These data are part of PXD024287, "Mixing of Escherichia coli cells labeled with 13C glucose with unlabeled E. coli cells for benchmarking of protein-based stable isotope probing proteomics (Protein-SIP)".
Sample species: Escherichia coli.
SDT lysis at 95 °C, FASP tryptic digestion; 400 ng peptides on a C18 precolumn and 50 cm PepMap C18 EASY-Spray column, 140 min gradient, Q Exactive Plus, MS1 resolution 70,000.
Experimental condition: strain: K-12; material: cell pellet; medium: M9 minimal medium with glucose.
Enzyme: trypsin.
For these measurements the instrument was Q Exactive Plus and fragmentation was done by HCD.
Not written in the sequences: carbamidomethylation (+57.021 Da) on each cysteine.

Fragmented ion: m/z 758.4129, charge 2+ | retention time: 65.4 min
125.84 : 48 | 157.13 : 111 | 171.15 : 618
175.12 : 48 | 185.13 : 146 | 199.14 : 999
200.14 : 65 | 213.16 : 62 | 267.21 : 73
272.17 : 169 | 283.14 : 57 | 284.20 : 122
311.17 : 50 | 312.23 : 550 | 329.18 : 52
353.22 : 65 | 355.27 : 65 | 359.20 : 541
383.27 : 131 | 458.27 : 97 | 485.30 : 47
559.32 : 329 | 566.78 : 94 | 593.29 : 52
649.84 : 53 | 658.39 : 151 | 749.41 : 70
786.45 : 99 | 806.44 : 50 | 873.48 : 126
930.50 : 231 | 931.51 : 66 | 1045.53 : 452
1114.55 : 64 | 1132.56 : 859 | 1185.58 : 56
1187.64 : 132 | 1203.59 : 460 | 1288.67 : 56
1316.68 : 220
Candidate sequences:
#1 QVTPGQVMVASTVAK | 60%
#2 something unlisted | 40%
Peak assignments:
125.84 : 48 "unknown" | 157.13 : 111 "unknown" | 171.15 : 618 "unknown"
175.12 : 48 "unknown" | 185.13 : 146 "unknown" | 199.14 : 999 "unknown"
200.14 : 65 "a(2)" | 213.16 : 62 "unknown" | 267.21 : 73 "unknown"
272.17 : 169 "unknown" | 283.14 : 57 "unknown" | 284.20 : 122 "unknown"
311.17 : 50 "b(3)-18" | 312.23 : 550 "unknown" | 329.18 : 52 "b(3)"
353.22 : 65 "unknown" | 355.27 : 65 "unknown" | 359.20 : 541 "unknown"
383.27 : 131 "unknown" | 458.27 : 97 "unknown" | 485.30 : 47 "unknown"
559.32 : 329 "unknown" | 566.78 : 94 "unknown" | 593.29 : 52 "b(6)-18"
649.84 : 53 "unknown" | 658.39 : 151 "y(7)-17" | 749.41 : 70 "p-18(2+)"
786.45 : 99 "unknown" | 806.44 : 50 "y(8)" | 873.48 : 126 "unknown"
930.50 : 231 "unknown" | 931.51 : 66 "unknown" | 1045.53 : 452 "unknown"
1114.55 : 64 "unknown" | 1132.56 : 859 "unknown" | 1185.58 : 56 "unknown"
1187.64 : 132 "y(12)" | 1203.59 : 460 "unknown" | 1288.67 : 56 "y(13)"
1316.68 : 220 "unknown"